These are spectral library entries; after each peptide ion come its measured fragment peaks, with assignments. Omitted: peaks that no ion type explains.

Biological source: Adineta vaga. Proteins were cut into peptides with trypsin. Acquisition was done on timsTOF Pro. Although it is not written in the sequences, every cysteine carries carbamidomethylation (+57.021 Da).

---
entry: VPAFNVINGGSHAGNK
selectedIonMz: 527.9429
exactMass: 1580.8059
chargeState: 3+
ions:
- [262.1208, 11, "int. FN"]
- [316.1664, 11, "int. PAF"]
- [318.1774, 7, "y3"]
- [389.2149, 18, "y4"]
- [415.2330, 8, "b4"]
- [430.2105, 33, "int. PAFN"]
- [477.7412, 7, "y10++"]
- [494.9230, 41, "y15+++"]
- [518.7656, 9, "y11-NH3++"]
- [526.2747, 18, "y5"]
- [597.3038, 7, "b12++"]
- [600.3511, 16, "a6"]
- [613.3059, 6, "y6"]
- [628.3476, 32, "b6"]
- [642.3637, 16, "int. PAFNVI"]
- [657.8335, 15, "y13++"]
- [670.3276, 26, "y7"]
- [727.3514, 70, "y8"]
- [841.3888, 100, "y9"]
- [937.4574, 9, "y10-NH3"]
- [954.4774, 26, "y10"]
Confidence in the match: high